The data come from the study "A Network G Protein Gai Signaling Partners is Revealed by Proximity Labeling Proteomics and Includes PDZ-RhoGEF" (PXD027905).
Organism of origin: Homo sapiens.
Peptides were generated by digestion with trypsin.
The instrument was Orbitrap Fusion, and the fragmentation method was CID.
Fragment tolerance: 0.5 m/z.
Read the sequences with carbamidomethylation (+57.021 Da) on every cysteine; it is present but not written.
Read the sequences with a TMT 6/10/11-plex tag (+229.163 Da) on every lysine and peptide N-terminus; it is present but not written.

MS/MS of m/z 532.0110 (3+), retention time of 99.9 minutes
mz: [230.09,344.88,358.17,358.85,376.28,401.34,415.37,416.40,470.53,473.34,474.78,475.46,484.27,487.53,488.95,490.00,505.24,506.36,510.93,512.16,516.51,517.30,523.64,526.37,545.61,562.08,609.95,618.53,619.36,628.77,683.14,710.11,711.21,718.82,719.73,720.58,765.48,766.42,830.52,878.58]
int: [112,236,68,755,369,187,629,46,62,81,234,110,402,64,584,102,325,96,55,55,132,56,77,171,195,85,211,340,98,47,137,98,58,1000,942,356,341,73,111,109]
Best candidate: KEIFIEK, probability 0.99
Modifications: only the fixed ones
Elemental formula: C67[13C]12H131N12[15N]3O18
Backbone bonds with an ion: 5 of 6
Protein: Thyroid receptor-interacting protein 11 (TRIP11, Q15643)
Position in protein: 813-819
Taxon: Homo sapiens
Precursor neutral mass: 1593.011 Da
Stretches of unproven order: K1-E2
Marked peaks:
| m/z | ion |
|---|---|
| 376.28 | y1+ |
| 505.24 | y2+ |
| 618.53 | y3+ |
| 765.48 | y4+ |
| 878.58 | y5+ |
| 358.85 | b2++ |
| 415.37 | b3++ |
| 488.95 | b4++ |
| 545.61 | b5++ |
| 609.95 | b6++ |
| 526.37 | prec-H2O+++ |
| 506.36 | y2+ isotope |
| 619.36 | y3+ isotope |
| 766.42 | y4+ isotope |